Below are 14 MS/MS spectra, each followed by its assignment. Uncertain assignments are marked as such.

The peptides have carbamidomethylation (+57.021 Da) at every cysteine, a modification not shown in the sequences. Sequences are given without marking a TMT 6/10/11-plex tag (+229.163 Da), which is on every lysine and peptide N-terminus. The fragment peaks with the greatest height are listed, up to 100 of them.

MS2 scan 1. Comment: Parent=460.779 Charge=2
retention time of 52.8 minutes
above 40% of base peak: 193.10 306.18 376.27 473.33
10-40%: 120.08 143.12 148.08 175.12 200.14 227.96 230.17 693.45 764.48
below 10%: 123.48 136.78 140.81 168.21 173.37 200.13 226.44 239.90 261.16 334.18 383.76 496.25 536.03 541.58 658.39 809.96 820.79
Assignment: unassigned

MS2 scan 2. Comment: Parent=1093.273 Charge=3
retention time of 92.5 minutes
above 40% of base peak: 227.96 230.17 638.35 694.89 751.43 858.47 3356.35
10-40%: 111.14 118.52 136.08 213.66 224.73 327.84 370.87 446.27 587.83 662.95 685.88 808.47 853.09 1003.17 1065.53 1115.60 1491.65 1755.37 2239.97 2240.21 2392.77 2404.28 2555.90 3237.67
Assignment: TRFNISPETIILYGQSIGTVPTVDLASR
Certainty: 90%
Competing matches: nothing close
Modifications: only the fixed ones
Calculated monoisotopic mass: 3276.7921 Da
Matched intensity: 50%
Protein match: palmitoyl-protein hydrolase (CG11935, A0A4D6K2Q0)
Organism: Drosophila melanogaster
Identified fragments: 136.08: imm Y; 230.17: whole tag; 446.27: y4; 587.83: b8++; 638.35: b9++; 685.88: b10-H2O++; 694.89: b10++; 751.43: b11++; 858.47: y8; 1115.60: y11

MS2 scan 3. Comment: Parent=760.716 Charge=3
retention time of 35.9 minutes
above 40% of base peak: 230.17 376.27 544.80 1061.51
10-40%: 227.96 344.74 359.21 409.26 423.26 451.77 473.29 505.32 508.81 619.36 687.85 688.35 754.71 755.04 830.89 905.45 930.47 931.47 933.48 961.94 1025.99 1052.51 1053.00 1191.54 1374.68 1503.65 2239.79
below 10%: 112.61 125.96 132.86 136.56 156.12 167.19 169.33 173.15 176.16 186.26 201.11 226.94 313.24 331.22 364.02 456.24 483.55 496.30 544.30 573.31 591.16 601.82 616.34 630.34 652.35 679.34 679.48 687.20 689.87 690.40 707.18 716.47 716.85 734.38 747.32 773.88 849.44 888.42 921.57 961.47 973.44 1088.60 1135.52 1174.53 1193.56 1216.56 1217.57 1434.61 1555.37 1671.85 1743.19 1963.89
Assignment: no reliable match

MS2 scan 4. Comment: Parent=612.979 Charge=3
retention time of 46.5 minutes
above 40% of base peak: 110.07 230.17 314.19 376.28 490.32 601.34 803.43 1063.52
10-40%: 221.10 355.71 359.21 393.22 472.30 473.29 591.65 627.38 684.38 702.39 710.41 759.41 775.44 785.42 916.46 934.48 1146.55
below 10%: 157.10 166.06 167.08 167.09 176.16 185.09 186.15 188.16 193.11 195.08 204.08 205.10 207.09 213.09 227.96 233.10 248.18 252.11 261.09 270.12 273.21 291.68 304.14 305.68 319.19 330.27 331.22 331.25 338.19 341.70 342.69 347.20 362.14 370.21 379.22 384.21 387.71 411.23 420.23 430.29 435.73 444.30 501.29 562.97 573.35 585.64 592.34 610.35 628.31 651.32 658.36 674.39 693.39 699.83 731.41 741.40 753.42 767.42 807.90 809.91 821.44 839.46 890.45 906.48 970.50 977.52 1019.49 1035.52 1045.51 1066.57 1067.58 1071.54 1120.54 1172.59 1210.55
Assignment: EIETTMEM(+15.99)HNK
Certainty: 99%
Competing matches: nothing close
Modifications: oxidation on M8
Calculated monoisotopic mass: 1835.9163 Da
Matched intensity: 81%
Identified fragments: 110.07: imm H; 205.10: internal TM-CO; 230.17: whole tag; 233.10: internal TM; 252.11: internal HN; 261.09: internal ME; 305.68: y3-NH3++; 314.19: y3++; 331.22: a1; 355.71: y4-CH4SO++; 359.21: b1; 362.14: internal TME; 376.28: y1; 387.71: y4++; 444.30: a2; 472.30: b2; 473.29: y2-NH3; 490.32: y2; 573.35: a3; 591.65: parent-CH4SO+++; 601.34: b3; 610.35: y3-NH3; 627.38: y3; 674.39: a4; 684.38: b4-H2O; 702.39: b4; 710.41: y4-CH4SO; 775.44: a5; 785.42: b5-H2O; 803.43: b5; 839.46: y5-CH4SO; 906.48: a6; 916.46: b6-H2O; 934.48: b6; 970.50: y6-CH4SO; 1035.52: a7; 1045.51: b7-H2O; 1063.52: b7; 1071.54: y7-CH4SO; 1146.55: b8-CH4SO; 1172.59: y8-CH4SO; 1210.55: b8

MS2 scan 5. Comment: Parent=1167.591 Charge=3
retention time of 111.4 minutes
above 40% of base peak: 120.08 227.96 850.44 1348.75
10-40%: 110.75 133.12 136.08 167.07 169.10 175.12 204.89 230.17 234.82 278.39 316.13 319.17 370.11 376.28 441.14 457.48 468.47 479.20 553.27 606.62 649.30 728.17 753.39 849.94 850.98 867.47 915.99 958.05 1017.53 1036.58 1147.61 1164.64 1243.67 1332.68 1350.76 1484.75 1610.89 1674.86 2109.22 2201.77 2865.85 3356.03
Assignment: M(+15.99)TQIMFETFNSPAM(+15.99)YVAIQAVLSLYASGR
Certainty: 45%
Competing matches: MTQIM(+15.99)FETFNSPAM(+15.99)YVAIQAVLSLYASGR (prob. 45%)
Identified fragments for the leading candidate: 120.08: imm F; 136.08: imm Y; 175.12: y1; 230.17: whole tag; 316.13: internal PAM(+15.99); 319.17: y3; 479.20: internal PAM(+15.99)Y; 553.27: y5; 649.30: internal PAM(+15.99)YVA; 753.39: y7; 850.44: b5; 1036.58: y10; 1147.61: y11-NH3; 1164.64: y11; 1348.75: y13; 1610.89: y15

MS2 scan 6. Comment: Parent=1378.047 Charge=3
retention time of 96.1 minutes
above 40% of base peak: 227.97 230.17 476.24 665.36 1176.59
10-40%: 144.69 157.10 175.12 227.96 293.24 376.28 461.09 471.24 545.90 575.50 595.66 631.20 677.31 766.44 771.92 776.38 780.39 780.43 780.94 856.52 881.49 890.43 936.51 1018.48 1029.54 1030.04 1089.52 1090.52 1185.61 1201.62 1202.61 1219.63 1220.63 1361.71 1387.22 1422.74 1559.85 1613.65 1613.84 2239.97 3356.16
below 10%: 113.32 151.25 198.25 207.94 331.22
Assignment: MDNSVNQALKPSQWLSGSQLEAIPALDDFTIER
Certainty: 90%
Competing matches: nothing close
Modifications: only the fixed ones
Calculated monoisotopic mass: 4131.1352 Da
Matched intensity: 60%
Protein match: Vitellogenin-1 (Yp1, P02843)
Organism: Drosophila melanogaster
Identified fragments: 175.12: y1; 230.17: whole tag; 476.24: b2; 665.36: y5; 677.31: b4; 771.92: b10-NH3++; 776.38: b5; 780.39: y6; 780.43: b10++; 780.94: b10++ isotope; 890.43: b6; 936.51: b13++; 1018.48: b7; 1029.54: b14++; 1030.04: b14++ isotope; 1089.52: b8; 1090.52: b8 isotope; 1176.59: y10; 1201.62: b18++; 1202.61: b9; 1559.85: b10

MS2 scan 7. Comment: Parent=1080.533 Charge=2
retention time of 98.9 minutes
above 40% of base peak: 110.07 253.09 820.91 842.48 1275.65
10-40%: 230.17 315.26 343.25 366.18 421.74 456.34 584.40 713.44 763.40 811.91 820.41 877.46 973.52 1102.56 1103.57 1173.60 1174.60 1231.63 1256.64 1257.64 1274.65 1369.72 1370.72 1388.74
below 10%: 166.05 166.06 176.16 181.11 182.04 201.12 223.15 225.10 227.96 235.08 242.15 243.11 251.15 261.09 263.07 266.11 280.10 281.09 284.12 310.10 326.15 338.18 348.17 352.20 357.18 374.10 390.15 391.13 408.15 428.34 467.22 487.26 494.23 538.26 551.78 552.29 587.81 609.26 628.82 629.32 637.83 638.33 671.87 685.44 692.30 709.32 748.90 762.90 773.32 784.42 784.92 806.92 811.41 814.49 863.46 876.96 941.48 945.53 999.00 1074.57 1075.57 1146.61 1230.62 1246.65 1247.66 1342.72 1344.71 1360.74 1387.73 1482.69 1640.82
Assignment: LLQEEMEATLHDIQNM(+15.99)
Certainty: 99%
Competing matches: nothing close
Modifications: oxidation on M16
Calculated monoisotopic mass: 2159.0441 Da
Matched intensity: 71%
Identified fragments: 110.07: imm H; 166.05: y1; 223.15: internal LH-CO; 225.10: internal HD-CO; 230.17: whole tag; 242.15: internal LQ; 243.11: internal QN; 251.15: internal LH; 253.09: internal HD; 261.09: internal EM; 263.07: y2-NH3; 280.10: y2; 315.26: a1; 343.25: b1; 352.20: internal TLH; 357.18: internal DIQ; 366.18: internal LHD; 390.15: y3-H2O; 391.13: y3-NH3; 408.15: y3; 428.34: a2; 456.34: b2; 467.22: internal TLHD; 494.23: y8++; 584.40: b3; 685.44: a4; 709.32: y6-CH4SO; 713.44: b4; 762.90: b11++; 773.32: y6; 811.41: b12-H2O++; 814.49: a5; 820.41: b12++; 842.48: b5; 876.96: b13++; 945.53: a6; 973.52: b6; 1074.57: a7; 1102.56: b7; 1103.57: b7 isotope; 1173.60: b8; 1174.60: b8 isotope; 1246.65: a9; 1247.66: a9 isotope; 1256.64: b9-H2O; 1257.64: b9-H2O isotope; 1274.65: b9; 1275.65: b9 isotope; 1369.72: b10-H2O; 1370.72: b10-H2O isotope; 1387.73: b10

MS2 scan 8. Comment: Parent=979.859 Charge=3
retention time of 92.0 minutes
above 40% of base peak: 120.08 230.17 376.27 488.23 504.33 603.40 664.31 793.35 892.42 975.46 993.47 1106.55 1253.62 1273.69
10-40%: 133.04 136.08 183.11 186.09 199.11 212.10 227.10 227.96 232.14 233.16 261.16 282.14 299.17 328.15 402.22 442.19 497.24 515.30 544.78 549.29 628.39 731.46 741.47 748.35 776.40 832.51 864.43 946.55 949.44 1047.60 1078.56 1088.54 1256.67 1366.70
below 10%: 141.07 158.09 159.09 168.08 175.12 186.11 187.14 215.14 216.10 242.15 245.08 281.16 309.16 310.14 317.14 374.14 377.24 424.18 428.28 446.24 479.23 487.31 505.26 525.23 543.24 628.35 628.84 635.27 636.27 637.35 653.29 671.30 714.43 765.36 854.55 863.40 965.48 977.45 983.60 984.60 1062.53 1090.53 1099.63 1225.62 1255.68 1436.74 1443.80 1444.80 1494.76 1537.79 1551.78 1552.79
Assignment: FGDDEVTIFIQGLPETNTQVQK
Certainty: 99%
Competing matches: nothing close
Modifications: only the fixed ones
Calculated monoisotopic mass: 2936.5537 Da
Matched intensity: 73%
Identified fragments: 120.08: imm F; 158.09: internal QG-CO; 186.09: internal QG; 187.14: internal TI-CO; 199.11: internal PE-CO; 215.14: internal TI; 216.10: internal TN; 227.10: internal PE; 230.17: whole tag; 233.16: internal IF-CO; 242.15: internal IQ; 245.08: internal DE; 261.16: internal IF; 299.17: internal IQG; 310.14: internal PET-H2O; 317.14: internal TNT; 328.15: internal PET; 376.27: y1; 377.24: b1; 442.19: internal PETN; 446.24: internal FIQG; 487.31: y2-NH3; 504.33: y2; 515.30: y7-H2O++; 543.24: internal PETNT; 549.29: b3; 603.40: y3; 628.35: y9-H2O++; 628.84: y9-NH3++; 637.35: y9++; 664.31: b4; 671.30: internal PETNTQ; 714.43: y4-NH3; 731.46: y4; 765.36: a5; 793.35: b5; 832.51: y5; 864.43: a6; 892.42: b6; 946.55: y6; 965.48: a7; 975.46: b7-H2O; 993.47: b7; 1047.60: y7; 1078.56: a8; 1088.54: b8-H2O; 1106.55: b8; 1225.62: a9; 1253.62: b9; 1255.68: y9-H2O; 1256.67: y9-NH3; 1273.69: y9; 1366.70: b10; 1443.80: y11; 1444.80: y11 isotope; 1494.76: b11; 1551.78: b12; 1552.79: b12 isotope

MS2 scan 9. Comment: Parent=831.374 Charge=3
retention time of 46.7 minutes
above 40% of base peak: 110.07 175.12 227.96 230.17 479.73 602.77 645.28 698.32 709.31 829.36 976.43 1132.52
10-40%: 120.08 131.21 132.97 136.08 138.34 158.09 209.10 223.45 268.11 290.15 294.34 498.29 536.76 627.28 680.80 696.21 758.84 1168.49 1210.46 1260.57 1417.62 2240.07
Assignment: RECPGENCGAGVFMAAHEDR
Certainty: 99%
Competing matches: nothing close
Modifications: only the fixed ones
Calculated monoisotopic mass: 2491.0994 Da
Matched intensity: 72%
Protein match: Ubiquitin-ribosomal protein eS31 fusion protein (RpS27A, P15357)
Organism: Drosophila melanogaster
Identified fragments: 110.07: imm H; 120.08: imm F; 158.09: y1-NH3; 175.12: y1; 209.10: internal AH; 230.17: whole tag; 290.15: y2; 479.73: b6++; 498.29: b2-NH3; 536.76: b7++; 627.28: y5; 645.28: b9++; 680.80: b10++; 698.32: y6; 709.31: b11++; 758.84: b12++; 829.36: y7; 976.43: y8; 1132.52: y10; 1260.57: y12; 1417.62: b11

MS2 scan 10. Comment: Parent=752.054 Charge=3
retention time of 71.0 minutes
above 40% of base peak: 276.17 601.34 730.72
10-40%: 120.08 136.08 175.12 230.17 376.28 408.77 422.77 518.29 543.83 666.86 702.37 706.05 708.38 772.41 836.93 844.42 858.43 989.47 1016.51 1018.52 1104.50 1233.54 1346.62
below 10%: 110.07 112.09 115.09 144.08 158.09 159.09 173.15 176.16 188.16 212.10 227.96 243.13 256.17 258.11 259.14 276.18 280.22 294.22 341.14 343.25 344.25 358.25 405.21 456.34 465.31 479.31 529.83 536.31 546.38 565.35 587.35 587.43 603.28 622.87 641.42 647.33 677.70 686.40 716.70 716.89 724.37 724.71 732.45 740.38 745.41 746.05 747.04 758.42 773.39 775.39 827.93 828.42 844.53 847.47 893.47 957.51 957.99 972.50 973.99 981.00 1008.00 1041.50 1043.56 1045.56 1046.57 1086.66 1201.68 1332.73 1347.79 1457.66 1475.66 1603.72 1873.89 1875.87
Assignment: KQELEDMM(+15.99)QELETR
Certainty: 98%
Competing matches: nothing close
Modifications: oxidation on M8
Calculated monoisotopic mass: 2253.1387 Da
Matched intensity: 56%
Identified fragments: 112.09: imm R-NH3; 158.09: y1-NH3; 175.12: y1; 230.17: whole tag; 259.14: y2-NH3; 276.17: y2; 294.22: b1++; 358.25: b2++; 405.21: y3; 422.77: b3++; 479.31: b4++; 518.29: y4; 543.83: b5++; 587.43: b1; 601.34: b6++; 647.33: y5; 666.86: b7++; 730.72: parent-CH4SO+++; 740.38: b8++; 746.05: parent-H2O+++; 775.39: y6; 844.53: b3; 858.43: y7-CH4SO; 981.00: b12-H2O++; 989.47: y8-CH4SO; 1086.66: b5; 1104.50: y9-CH4SO; 1201.68: b6; 1233.54: y10-CH4SO; 1332.73: b7; 1346.62: y11-CH4SO; 1475.66: y12-CH4SO; 1603.72: y13-CH4SO

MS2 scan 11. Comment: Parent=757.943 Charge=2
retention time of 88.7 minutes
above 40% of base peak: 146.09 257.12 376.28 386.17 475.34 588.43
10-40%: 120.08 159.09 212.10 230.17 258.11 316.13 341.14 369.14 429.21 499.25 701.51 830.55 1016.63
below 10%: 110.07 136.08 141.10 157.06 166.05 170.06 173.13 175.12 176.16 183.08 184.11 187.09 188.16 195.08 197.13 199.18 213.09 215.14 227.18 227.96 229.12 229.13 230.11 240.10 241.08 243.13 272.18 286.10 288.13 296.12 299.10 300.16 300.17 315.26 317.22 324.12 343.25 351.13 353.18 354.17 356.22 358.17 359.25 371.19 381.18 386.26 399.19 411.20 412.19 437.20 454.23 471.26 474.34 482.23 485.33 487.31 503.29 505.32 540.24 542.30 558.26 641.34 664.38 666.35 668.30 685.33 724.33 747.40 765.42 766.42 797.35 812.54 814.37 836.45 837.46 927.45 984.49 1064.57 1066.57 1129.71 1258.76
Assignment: YEYELLVK
Certainty: 70%
Competing matches: anything else (prob. 30%)
Identified fragments: 136.08: imm Y; 230.17: whole tag; 356.22: internal ELL; 359.25: y1-NH3; 376.28: y1; 475.34: y2; 588.43: y3; 701.51: y4; 812.54: y5-H2O; 830.55: y5

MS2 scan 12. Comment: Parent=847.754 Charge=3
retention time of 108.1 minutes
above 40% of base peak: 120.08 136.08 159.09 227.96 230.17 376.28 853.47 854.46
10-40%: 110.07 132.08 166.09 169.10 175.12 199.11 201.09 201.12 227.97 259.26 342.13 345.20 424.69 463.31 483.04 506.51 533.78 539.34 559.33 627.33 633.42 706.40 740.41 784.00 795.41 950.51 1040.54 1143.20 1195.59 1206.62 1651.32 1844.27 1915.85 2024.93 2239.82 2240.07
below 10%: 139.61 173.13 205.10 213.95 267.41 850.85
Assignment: not identified

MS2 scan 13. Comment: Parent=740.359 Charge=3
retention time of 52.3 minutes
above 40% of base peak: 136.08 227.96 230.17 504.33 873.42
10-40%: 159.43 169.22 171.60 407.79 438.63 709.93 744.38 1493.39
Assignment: SQGGQGEPFYM(+15.99)CQGAK
Certainty: 60%
Competing matches: anything else (prob. 40%)
Identified fragments: 136.08: imm Y; 230.17: whole tag; 504.33: y3; 744.38: b6; 873.42: b7

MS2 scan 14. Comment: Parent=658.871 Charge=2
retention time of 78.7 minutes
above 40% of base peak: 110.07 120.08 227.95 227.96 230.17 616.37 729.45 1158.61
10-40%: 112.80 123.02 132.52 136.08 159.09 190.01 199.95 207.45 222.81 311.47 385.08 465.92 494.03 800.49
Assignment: WSLLAPMNR
Certainty: 60%
Competing matches: anything else (prob. 40%)
Identified fragments: 159.09: imm W; 230.17: whole tag; 616.37: b3; 729.45: b4; 800.49: b5

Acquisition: This one is from Drosophila melanogaster. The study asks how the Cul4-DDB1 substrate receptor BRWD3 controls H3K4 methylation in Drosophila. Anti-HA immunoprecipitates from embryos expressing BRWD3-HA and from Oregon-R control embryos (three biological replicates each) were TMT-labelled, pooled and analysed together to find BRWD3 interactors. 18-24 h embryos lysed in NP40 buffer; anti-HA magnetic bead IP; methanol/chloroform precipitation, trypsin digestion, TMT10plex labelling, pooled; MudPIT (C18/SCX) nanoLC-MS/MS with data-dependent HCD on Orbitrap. Recorded for this sample: material: embryos; time: 18-24 h after egg laying; extract: anti-HA immunoprecipitation; mixed conditions: BRWD3-HA IP and Oregon-R control IP, 3 replicates each. The proteins had been digested by trypsin. The mass spectrometer used was Orbitrap Fusion, with HCD as the fragmentation method.